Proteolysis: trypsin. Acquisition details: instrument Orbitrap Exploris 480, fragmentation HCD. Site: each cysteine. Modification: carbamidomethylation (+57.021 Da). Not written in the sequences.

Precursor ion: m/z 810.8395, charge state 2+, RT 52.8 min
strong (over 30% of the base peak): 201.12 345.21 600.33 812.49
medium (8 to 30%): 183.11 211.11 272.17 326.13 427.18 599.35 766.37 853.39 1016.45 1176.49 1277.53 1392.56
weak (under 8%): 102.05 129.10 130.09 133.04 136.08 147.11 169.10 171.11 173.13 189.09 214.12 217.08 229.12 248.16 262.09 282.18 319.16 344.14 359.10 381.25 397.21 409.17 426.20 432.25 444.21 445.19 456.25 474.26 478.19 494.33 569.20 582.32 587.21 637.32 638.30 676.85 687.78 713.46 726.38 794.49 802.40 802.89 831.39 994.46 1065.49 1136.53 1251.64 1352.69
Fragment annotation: 147.11 (y1 +K) | 248.16 (y2 +T) | 345.21 (y3 +P) | 474.26 (y4 +E) | 637.32 (y5 +Y) | 766.37 (y6 +E) | 853.39 (y7 +S) | 1016.45 (y8 +Y) | 1176.49 (y9 +C) | 1277.53 (y10 +T) | 1392.56 (y11 +D) | 229.12 (b2 +EV) | 344.14 (b3 +D) | 445.19 (b4 +T) | 129.10 (y1-H2O) | 130.09 (y1-NH3) | 456.25 (y4-H2O) | 687.78 (y11-H2O(2+)) | 211.11 (b2-H2O) | 326.13 (b3-H2O) | 427.18 (b4-H2O) | 587.21 (b5-H2O) | 102.05 (a1) | 201.12 (a2) | 189.09 (DT-CO internal) | 217.08 (DT internal) | 262.09 (TC internal) | 133.04 (immonium C(cam)) | 136.08 (immonium Y)
Best hit: EVDTCYSEYEPTK
Match confidence: 0.99
Modified residues: only the fixed ones | Chemical formula: C69H101N15O28S | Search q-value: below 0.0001 | Taxon: Bacteroides intestinalis | Neutral mass: 1619.664 Da